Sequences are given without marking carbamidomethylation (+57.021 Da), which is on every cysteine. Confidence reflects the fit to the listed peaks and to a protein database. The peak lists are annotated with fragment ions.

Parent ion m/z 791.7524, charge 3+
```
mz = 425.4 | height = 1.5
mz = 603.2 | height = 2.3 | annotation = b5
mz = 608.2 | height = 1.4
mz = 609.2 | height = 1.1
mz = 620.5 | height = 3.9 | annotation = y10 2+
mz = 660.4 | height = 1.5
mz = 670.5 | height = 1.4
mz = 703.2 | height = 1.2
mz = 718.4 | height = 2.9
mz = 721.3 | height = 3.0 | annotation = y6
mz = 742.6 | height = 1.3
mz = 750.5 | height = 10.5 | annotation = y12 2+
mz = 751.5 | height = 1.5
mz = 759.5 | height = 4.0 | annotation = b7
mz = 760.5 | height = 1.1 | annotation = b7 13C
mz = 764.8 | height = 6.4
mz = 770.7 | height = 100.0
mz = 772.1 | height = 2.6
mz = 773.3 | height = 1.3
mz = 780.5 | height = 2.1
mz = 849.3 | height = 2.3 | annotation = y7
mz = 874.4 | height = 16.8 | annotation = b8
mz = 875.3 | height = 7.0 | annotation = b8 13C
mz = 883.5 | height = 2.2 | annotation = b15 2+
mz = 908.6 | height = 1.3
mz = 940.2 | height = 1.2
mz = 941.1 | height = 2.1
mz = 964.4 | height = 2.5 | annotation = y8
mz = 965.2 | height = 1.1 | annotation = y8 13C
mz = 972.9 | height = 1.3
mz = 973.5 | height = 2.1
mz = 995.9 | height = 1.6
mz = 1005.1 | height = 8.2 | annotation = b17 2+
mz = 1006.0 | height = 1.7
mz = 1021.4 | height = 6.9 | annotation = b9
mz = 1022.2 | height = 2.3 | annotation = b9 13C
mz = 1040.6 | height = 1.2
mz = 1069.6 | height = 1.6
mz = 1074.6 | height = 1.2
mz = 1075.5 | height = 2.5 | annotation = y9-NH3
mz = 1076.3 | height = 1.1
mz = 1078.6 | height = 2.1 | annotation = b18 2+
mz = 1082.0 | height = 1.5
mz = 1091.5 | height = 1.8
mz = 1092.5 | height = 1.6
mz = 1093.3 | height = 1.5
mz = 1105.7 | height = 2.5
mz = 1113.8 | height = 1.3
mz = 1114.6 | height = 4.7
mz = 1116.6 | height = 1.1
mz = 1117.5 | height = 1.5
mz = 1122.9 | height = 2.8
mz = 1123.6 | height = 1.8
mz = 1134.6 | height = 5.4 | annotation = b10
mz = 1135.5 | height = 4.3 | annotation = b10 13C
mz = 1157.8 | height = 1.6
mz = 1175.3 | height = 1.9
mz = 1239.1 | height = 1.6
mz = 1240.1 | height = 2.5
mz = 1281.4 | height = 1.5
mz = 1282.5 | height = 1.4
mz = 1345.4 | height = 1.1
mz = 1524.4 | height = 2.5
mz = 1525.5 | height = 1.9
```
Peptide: RVALYGVDFLM[Oxidation]QDKLNEFAK
Posterior probability: 0.99
Molecular formula: C108H169N27O31S | Theoretical neutral mass: 2372.2199 Da | Matched intensity: 33% | Bond coverage: 11 of 19 | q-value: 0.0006 | Protein: Formate acetyltransferase (C8U37_10827, A0A2T5IKY9) | Residues: 176-195 | Species: Trichococcus patagoniensis

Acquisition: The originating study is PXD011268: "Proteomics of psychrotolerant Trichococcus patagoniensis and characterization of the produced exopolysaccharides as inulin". Species: Trichococcus patagoniensis. The sample: strain: DSM 18806T; material: cells; treatment: growth at 30 °C; extract: French press lysate, in-gel tryptic digest; fraction: gel slice a. Protease for the digest: trypsin. The fragmentation method was CID, and the measurements were made on LTQ Orbitrap. Fragment masses are of low resolution, good to about 0.5 m/z.